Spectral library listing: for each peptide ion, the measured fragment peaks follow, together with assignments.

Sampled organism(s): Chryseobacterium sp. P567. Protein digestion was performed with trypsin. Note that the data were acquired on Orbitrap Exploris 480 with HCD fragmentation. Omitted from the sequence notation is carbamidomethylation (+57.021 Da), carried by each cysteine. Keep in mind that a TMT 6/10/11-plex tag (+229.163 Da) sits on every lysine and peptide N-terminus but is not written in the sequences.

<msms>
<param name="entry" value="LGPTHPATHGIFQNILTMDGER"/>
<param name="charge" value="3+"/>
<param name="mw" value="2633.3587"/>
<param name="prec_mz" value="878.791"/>
<Mz>735.435 361.183 110.071 599.830 1323.635 1493.740 707.440 493.785 598.376 368.221 175.119 821.381 656.372 590.825 230.170 1048.508 452.266 642.375 1176.567 850.956 343.254 202.078 708.298 903.524 557.322 400.276 195.087 577.817 986.561 1436.720 571.320 934.464 502.790 464.225 950.470 1004.573 562.314 793.935 354.224 815.902 730.407 729.906 315.260 252.134 907.500 1630.801 548.318 607.250 873.122 875.529 1159.542 549.313 239.114 438.268 577.308 296.135 580.366 570.380 416.747 359.215 691.406 379.208 476.210 308.171</Mz>
<int>9999 9706 8432 5942 5566 5131 4912 4087 3903 3318 3213 3210 3166 3117 3032 3015 3005 2822 2744 2649 2156 2040 2037 1853 1787 1730 1693 1672 1640 1589 1542 1510 1427 1352 1326 1286 1277 1277 1272 1196 1184 1164 1142 1123 1118 1061 1006 989 984 976 947 944 934 926 889 861 832 819 818 802 796 748 729 719</int>
<ann>"b(5)" "y(3)" "immonium H" "b(10)^2" "y(11)" "y(13)" "a(5)" "b(8)-18^2" "b(4)" "b(5)^2" "y(1)" "y(7)" "b(11)^2" "b(10)-18^2" "tag ion" "y(9)" "b(7)^2" "" "y(10)" "b(14)^2" "b(1)" "" "y(6)" "b(7)" "" "b(2)" "int. HG" "" "b(8)-18" "y(12)" "b(9)^2" "y(8)" "b(8)^2" "int. PATHG" "y(17)^2" "b(8)" "b(9)-18^2" "b(13)^2" "" "y(14)^2" "b(12)^2 M+1" "b(12)^2" "a(1)" "" "b(15)^2" "y(14)" "" "y(5)" "p-17^3" "a(7)" "y(10)-17" "" "int. TH" "" "int. PATHGI" "int. THG" "b(4)-18" "a(4)" "b(6)^2" "b(5)-18^2" "" "" "y(4)" "int. HGI"</ann>
</msms>
Probability: 99%

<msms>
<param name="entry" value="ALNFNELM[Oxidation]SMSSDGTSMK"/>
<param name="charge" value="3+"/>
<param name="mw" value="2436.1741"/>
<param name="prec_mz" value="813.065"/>
<Mz>934.482 885.523 376.276 767.413 1047.566 467.745 120.081 594.348 752.417 230.170 644.381 757.465 507.316 1041.507 691.397 544.329 805.439 523.344 136.076 954.474 867.439 652.388 284.124 1178.608 1247.628 202.077 458.281 695.396 994.540 227.102 857.527 626.372 219.080 244.093 459.232 998.516 701.367 906.487 557.349 1016.527 159.092 524.287 1023.496 1259.576 499.298 1265.640 186.087 880.494 1111.612 774.491 900.506 1015.524 403.225 403.197 430.286 997.506 1123.582 191.085 560.235 199.108 936.467 739.456 734.406 1327.671</Mz>
<int>9999 7265 6098 5048 4616 4145 3918 3772 3569 3278 3237 2846 2807 2737 2636 2610 2486 2237 2024 2008 1819 1792 1733 1590 1544 1501 1420 1420 1384 1322 1322 1313 1263 1261 1244 1234 1217 1160 1157 1131 1048 1006 987 975 972 964 945 943 929 889 854 845 834 803 782 772 735 721 710 705 698 697 671 648</int>
<ann>"" "" "y(1)" "" "" "" "immonium F" "y(3)" "y(5)" "tag ion" "" "" "y(2)" "y(8)" "" "" "" "" "" "y(7)" "y(6)" "" "" "b(8)" "b(9)-18" "" "" "y(4)" "" "" "" "" "" "" "" "" "" "" "" "" "" "" "y(8)-18" "y(10)" "" "b(9)" "" "" "" "" "" "" "" "" "" "" "" "" "" "" "y(7)-18" "" "y(5)-18" ""</ann>
</msms>
Probability: 99%